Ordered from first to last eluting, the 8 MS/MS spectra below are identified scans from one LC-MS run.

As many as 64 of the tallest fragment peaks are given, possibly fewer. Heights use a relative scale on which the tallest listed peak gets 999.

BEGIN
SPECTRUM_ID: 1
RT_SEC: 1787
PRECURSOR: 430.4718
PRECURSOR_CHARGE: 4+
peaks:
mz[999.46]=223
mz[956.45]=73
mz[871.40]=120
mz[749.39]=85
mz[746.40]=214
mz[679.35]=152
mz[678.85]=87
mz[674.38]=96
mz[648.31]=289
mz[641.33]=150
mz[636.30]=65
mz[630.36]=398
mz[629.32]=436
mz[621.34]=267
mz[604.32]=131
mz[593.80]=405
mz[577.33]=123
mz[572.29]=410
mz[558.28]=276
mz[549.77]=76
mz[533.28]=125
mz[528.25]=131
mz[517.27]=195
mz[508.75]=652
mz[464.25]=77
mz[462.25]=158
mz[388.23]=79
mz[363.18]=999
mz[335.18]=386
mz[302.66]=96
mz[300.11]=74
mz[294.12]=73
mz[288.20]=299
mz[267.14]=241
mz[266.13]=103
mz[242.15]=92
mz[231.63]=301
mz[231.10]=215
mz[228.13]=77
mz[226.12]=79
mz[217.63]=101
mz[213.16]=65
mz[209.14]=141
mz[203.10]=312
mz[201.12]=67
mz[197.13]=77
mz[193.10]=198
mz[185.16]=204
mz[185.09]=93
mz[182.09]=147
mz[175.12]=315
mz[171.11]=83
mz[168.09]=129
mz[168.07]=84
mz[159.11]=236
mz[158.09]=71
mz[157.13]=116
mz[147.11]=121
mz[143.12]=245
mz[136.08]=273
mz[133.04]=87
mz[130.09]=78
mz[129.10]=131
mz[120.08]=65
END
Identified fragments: [(363.18, "b4"), (508.75, "y8 2+"), (629.32, "y11 2+"), (572.29, "y4"), (593.80, "y10 2+"), (335.18, "a4"), (175.12, "y1"), (231.63, "b5 2+"), (558.28, "y9 2+"), (143.12, "int(VA-CO)"), (267.14, "b6 2+"), (999.46, "y8-NH3"), (462.25, "b5"), (182.09, "b4 2+"), (604.32, "b7"), (533.28, "b6"), (871.40, "y6-NH3"), (266.13, "int(GAH)"), (302.66, "b7 2+"), (242.15, "int(VAA)"), (133.04, "immonium C(cam)"), (678.85, "y12 2+"), (171.11, "int(VA)"), (226.12, "b3"), (228.13, "int(AVG)"), (549.77, "y9-NH3 2+"), (158.09, "y1-NH3")]
Proposed sequence: PGAHVAAVGAC(cam)RPNWR (0.90)
Chemical formula: C74H115N27O19S; Cleavages seen: 8 of 15

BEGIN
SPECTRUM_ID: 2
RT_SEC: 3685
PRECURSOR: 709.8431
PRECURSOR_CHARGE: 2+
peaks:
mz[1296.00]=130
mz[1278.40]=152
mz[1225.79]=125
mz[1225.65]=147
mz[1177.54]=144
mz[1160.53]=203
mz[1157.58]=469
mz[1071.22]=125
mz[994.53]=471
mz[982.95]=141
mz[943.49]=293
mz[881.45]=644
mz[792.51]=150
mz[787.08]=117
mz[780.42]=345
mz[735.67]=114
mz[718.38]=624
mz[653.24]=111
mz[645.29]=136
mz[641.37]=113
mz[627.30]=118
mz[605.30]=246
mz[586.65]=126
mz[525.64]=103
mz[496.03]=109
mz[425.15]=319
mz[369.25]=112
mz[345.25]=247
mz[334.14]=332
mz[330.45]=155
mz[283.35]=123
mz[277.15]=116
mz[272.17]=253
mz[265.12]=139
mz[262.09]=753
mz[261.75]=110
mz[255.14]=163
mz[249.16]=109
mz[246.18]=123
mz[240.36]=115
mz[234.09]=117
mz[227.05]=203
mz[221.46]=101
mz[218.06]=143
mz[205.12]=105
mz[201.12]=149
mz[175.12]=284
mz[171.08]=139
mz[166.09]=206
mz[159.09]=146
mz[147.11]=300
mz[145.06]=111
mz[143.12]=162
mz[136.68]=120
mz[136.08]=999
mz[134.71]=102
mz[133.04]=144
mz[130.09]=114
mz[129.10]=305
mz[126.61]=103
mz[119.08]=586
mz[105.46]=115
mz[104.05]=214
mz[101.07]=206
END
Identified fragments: [(136.08, "immonium Y"), (262.09, "b2"), (881.45, "y7"), (718.38, "y6"), (994.53, "y8"), (1157.58, "y9"), (425.15, "b3"), (175.12, "y1"), (605.30, "y5"), (101.07, "immonium Q"), (133.04, "immonium C(cam)"), (234.09, "a2")]
Proposed sequence: TC(cam)YLYLNQTSR (0.99)
Chemical formula: C61H95N17O20S; Cleavages seen: 6 of 10

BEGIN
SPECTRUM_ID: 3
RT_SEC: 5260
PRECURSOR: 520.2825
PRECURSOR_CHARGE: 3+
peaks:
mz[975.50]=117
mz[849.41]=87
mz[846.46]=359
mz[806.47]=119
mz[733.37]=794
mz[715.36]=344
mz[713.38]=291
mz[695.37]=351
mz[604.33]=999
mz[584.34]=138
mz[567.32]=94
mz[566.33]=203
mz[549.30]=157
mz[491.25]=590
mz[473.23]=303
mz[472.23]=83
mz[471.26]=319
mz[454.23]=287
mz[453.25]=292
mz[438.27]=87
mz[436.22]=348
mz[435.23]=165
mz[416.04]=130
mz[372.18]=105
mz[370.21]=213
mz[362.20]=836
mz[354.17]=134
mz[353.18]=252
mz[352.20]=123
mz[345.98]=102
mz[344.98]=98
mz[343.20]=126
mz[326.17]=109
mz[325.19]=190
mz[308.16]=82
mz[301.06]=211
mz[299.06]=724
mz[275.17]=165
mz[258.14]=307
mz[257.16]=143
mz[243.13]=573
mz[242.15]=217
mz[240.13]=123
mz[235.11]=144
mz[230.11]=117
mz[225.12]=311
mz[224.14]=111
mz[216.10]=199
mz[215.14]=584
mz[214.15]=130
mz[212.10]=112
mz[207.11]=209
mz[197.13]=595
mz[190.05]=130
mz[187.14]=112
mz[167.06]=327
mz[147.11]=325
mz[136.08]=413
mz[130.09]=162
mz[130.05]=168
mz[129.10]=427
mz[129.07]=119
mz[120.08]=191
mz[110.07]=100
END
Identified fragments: [(604.33, "y5"), (362.20, "y3"), (733.37, "y6"), (197.13, "int(TL-H2O)"), (491.25, "y4"), (215.14, "int(TL)"), (243.13, "int(LE)"), (129.10, "y1-H2O"), (846.46, "y7"), (695.37, "b6-H2O"), (715.36, "y6-H2O"), (147.11, "y1"), (471.26, "b4"), (225.12, "b2-NH3"), (258.14, "y2-NH3"), (473.23, "y4-H2O"), (453.25, "b4-H2O"), (713.38, "b6"), (454.23, "b4-NH3"), (353.18, "b3-NH3"), (242.15, "b2"), (370.21, "b3"), (566.33, "b5-H2O"), (216.10, "int(SQ)"), (325.19, "int(LQT-H2O)"), (275.17, "y2"), (130.09, "y1-NH3"), (257.16, "y2-H2O"), (584.34, "b5"), (354.17, "int(EIE-H2O)"), (214.15, "a2"), (343.20, "int(LQT)"), (352.20, "b3-H2O"), (975.50, "y8"), (230.11, "int(QT)"), (212.10, "int(QT-H2O)"), (187.14, "int(TL-CO)"), (224.14, "b2-H2O"), (372.18, "int(EIE)"), (567.32, "b5-NH3")]
Proposed sequence: QLQTLEIELESQK (0.99)
Chemical formula: C67H115N17O25; Cleavages seen: 11 of 12

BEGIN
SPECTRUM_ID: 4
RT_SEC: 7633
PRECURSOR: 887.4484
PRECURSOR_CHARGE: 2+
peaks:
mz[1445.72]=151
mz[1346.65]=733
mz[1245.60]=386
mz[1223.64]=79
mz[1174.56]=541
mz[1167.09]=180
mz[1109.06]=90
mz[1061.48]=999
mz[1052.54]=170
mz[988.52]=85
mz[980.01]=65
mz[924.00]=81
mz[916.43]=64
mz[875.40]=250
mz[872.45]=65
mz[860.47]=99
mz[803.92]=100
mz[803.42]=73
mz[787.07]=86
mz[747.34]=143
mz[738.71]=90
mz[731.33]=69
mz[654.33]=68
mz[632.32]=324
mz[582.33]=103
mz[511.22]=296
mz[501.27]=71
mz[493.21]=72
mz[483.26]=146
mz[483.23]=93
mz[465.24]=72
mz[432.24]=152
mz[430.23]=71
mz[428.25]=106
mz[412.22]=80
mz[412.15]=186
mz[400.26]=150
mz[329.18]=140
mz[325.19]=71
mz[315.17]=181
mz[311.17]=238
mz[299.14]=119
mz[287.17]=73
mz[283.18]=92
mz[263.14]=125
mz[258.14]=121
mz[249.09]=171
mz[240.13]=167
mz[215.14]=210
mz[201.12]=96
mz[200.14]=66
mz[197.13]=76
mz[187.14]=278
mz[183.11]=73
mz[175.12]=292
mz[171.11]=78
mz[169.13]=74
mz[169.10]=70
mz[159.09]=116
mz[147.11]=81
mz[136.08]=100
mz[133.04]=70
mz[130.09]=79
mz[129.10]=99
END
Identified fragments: [(1061.48, "y8"), (1346.65, "y11"), (1174.56, "y9"), (1245.60, "y10"), (632.32, "y5"), (175.12, "y1"), (875.40, "y7"), (311.17, "b4-H2O"), (315.17, "int(GSAV)"), (240.13, "b3-H2O"), (432.24, "y3"), (1445.72, "y12"), (400.26, "a5"), (747.34, "y6"), (329.18, "b4"), (258.14, "b3"), (159.09, "immonium W"), (428.25, "b5"), (582.33, "b7-H2O"), (201.12, "int(VT)"), (171.11, "b2"), (183.11, "int(VT-H2O)")]
Proposed sequence: LGSAVTAIWQDAEWAR (0.99)
Chemical formula: C80H120N22O24; Cleavages seen: 12 of 15

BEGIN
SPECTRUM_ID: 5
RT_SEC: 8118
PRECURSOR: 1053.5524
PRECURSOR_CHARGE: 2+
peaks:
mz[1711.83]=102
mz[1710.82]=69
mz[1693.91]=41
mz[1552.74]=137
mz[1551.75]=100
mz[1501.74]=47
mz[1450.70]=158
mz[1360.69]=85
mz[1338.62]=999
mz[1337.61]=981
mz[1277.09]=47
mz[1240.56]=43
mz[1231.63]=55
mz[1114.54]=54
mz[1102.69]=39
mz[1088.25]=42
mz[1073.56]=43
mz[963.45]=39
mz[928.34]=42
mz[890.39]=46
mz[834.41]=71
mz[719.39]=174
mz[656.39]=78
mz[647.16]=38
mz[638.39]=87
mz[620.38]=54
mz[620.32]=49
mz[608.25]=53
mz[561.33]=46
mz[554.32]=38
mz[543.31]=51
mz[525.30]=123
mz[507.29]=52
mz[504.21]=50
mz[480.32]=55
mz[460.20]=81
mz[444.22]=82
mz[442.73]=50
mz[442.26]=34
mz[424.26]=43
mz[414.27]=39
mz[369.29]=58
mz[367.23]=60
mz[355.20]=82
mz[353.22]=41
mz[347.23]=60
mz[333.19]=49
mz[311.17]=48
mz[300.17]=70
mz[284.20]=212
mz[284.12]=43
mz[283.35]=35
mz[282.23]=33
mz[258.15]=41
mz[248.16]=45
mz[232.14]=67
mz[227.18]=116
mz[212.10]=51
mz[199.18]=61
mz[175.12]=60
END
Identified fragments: [(1338.62, "y11 isotope"), (1337.61, "y11"), (284.20, "b3"), (719.39, "y6"), (1450.70, "y12"), (227.18, "b2"), (1551.75, "y13"), (638.39, "b7-H2O"), (656.39, "b7"), (834.41, "y7"), (199.18, "a2"), (175.12, "y1"), (504.21, "int(PNYE)"), (620.32, "y5"), (1240.56, "y10"), (258.15, "int(GLS)"), (963.45, "y8")]
Proposed sequence: LLGLSATLPNYEDVATC(cam)LR (0.99)
Chemical formula: C92H152N24O30S; Cleavages seen: 11 of 18

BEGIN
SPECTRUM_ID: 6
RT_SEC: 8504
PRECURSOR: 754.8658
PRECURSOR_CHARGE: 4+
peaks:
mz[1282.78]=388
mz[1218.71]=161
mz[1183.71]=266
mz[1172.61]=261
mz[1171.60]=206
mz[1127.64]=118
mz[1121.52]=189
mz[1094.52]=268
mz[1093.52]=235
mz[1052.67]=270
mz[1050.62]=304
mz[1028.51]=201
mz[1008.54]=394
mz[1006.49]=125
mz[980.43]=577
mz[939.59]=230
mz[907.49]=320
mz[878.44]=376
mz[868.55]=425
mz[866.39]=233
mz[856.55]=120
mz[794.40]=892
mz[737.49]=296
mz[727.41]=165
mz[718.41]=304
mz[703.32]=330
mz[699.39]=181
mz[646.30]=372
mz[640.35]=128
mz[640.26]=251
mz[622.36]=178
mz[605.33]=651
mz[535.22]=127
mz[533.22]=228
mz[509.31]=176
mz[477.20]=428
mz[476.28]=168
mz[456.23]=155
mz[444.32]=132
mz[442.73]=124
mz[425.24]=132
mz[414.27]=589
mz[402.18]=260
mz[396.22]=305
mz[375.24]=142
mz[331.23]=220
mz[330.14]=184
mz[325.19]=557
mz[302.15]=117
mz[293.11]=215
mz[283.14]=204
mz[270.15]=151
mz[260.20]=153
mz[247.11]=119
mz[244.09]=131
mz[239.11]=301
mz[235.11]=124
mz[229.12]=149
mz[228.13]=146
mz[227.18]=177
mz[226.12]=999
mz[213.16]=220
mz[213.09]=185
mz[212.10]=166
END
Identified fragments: [(794.40, "y7"), (605.33, "y5-NH3"), (980.43, "b8"), (325.19, "int(NLP)"), (477.20, "int(PSYE)"), (1008.54, "y9"), (646.30, "b5"), (703.32, "b6"), (907.49, "y8"), (239.11, "b2"), (1094.52, "b9 isotope"), (1172.61, "y10 isotope"), (402.18, "b3"), (640.26, "int(PSYEY)"), (1093.52, "b9"), (866.39, "b7"), (533.22, "b4"), (331.23, "y3"), (1171.60, "y10"), (622.36, "y5"), (260.20, "y2")]
Proposed sequence: THYMIGYNLPSYEYLYTLGDQYALK (0.99)
Chemical formula: C142H202N30O41S; Cleavages seen: 15 of 24

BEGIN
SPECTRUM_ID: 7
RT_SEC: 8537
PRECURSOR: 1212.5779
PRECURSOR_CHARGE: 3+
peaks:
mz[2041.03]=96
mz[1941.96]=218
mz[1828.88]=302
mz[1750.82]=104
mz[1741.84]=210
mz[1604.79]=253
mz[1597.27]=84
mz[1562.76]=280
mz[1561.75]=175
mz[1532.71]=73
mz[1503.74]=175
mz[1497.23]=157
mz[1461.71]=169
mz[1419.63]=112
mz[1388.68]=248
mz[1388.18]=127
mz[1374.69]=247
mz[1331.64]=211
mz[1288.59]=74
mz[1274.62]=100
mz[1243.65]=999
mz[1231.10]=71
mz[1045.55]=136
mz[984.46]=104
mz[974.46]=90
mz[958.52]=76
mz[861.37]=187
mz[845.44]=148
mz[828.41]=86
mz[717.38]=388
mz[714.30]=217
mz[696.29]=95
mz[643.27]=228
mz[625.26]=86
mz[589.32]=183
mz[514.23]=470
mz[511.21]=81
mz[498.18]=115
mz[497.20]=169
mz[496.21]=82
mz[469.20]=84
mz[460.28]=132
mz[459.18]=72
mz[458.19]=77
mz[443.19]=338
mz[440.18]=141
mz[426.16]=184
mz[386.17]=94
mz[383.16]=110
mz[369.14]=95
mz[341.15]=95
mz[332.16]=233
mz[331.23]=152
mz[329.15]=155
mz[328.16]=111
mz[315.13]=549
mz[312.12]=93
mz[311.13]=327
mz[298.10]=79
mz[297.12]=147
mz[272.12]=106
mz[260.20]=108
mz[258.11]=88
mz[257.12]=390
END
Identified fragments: [(1243.65, "y12"), (315.13, "b3"), (514.23, "b5"), (257.12, "int(QQ)"), (717.38, "y7"), (443.19, "b4"), (311.13, "int(QAE-H2O)"), (1828.88, "y17"), (1604.79, "y15"), (1388.68, "y25 2+ isotope"), (1374.69, "y13"), (643.27, "b6"), (1941.96, "y18"), (714.30, "b7"), (1331.64, "y24 2+"), (1741.84, "y16"), (861.37, "b8"), (426.16, "b4-NH3"), (589.32, "y5"), (1561.75, "y28 2+"), (1503.74, "y14"), (497.20, "b5-NH3"), (1461.71, "y26 2+"), (1497.23, "y27 2+"), (329.15, "int(QAE)"), (331.23, "y3"), (845.44, "y8"), (297.12, "b3-H2O"), (1045.55, "y10"), (460.28, "y4"), (1388.18, "y25 2+"), (328.16, "int(AQQ)"), (260.20, "y2"), (272.12, "int(AEA)"), (1274.62, "y23 2+"), (2041.03, "y19"), (696.29, "b7-H2O"), (386.17, "int(QGAE)"), (974.46, "b9"), (258.11, "int(QE)"), (625.26, "b6-H2O"), (828.41, "y8-NH3"), (1597.27, "y29 2+"), (496.21, "b5-H2O"), (298.10, "b3-NH3"), (958.52, "y9"), (459.18, "int(NSQE)"), (1231.10, "y22 2+")]
Proposed sequence: DAQQAEAFLNSQEYVLSHTEMPTSLQGAEEAIK (0.99)
Chemical formula: C156H243N41O57S; Cleavages seen: 25 of 32

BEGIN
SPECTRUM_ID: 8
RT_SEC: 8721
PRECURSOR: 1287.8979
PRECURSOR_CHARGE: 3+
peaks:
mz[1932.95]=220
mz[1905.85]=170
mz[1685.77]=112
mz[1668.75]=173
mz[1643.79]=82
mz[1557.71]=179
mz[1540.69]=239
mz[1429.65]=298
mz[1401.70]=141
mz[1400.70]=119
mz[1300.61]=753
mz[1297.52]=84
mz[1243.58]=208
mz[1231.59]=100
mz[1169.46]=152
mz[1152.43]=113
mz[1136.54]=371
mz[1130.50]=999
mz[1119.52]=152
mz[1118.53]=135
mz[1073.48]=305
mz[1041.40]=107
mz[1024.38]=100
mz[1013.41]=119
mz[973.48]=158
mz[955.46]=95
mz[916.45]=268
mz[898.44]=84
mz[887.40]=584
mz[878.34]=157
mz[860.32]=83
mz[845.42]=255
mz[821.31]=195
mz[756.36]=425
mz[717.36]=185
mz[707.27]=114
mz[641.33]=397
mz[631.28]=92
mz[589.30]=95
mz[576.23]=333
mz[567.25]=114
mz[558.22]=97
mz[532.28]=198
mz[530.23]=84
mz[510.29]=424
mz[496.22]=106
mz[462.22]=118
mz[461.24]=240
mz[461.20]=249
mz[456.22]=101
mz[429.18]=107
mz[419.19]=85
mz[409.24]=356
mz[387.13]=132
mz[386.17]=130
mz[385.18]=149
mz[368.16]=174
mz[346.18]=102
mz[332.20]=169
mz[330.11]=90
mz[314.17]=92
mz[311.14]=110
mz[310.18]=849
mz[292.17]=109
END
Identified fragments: [(1130.50, "y9"), (310.18, "y2"), (1300.61, "y11"), (887.40, "y7"), (756.36, "y6"), (510.29, "y4"), (641.33, "y5"), (1136.54, "b11"), (409.24, "y3"), (576.23, "int(PFTDD)"), (1073.48, "y8"), (1429.65, "y12"), (916.45, "b9"), (845.42, "b8"), (461.20, "int(PFTD)"), (461.24, "b4"), (1540.69, "y13-NH3"), (1243.58, "y10"), (532.28, "b5"), (717.36, "b7"), (1557.71, "y13"), (368.16, "int(QQE-H2O)"), (1668.75, "y14-NH3"), (1905.85, "y16"), (332.20, "b3"), (973.48, "b10"), (1119.52, "b11-NH3"), (385.18, "int(AGQQ)"), (1118.53, "b11-H2O"), (386.17, "int(QQE)"), (707.27, "int(PFTDDM)"), (1685.77, "y14"), (292.17, "y2-H2O"), (346.18, "int(PFT)"), (589.30, "b6"), (955.46, "b10-H2O"), (314.17, "int(IEA)"), (898.44, "b9-H2O")]
Proposed sequence: AFIEAGQQAGYPFTDDMNGYQQEGLGWMDMTVYK (0.99)
Chemical formula: C172H245N41O55S3; Cleavages seen: 23 of 33

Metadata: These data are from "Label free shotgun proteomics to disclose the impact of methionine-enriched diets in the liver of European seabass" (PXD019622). Species: Dicentrarchus labrax. Recorded for this sample: material: liver; time: 85 days of feeding. Proteolysis: trypsin. The mass spectrometer was Q Exactive.